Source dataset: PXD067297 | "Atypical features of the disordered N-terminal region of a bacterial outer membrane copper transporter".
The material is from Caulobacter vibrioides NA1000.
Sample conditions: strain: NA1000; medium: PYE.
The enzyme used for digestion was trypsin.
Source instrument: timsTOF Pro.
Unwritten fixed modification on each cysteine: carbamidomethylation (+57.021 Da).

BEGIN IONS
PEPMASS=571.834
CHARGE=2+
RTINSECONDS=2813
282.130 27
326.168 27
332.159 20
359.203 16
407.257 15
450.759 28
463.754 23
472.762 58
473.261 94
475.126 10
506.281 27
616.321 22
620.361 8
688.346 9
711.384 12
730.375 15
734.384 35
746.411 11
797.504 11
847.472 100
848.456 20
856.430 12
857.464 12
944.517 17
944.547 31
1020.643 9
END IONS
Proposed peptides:
1) VVPLDLFPSR | near certain
Molecular formula: C54H87N13O14; Explained intensity: 44%; Cleavages seen: 5 of 9
Fragment assignments: 847.472 = y7, 472.762 = y8²⁺, 734.384 = y6, 506.281 = y4, 463.754 = y8-H2O²⁺, 332.159 = int(FPS), 944.517 = y8, 359.203 = y3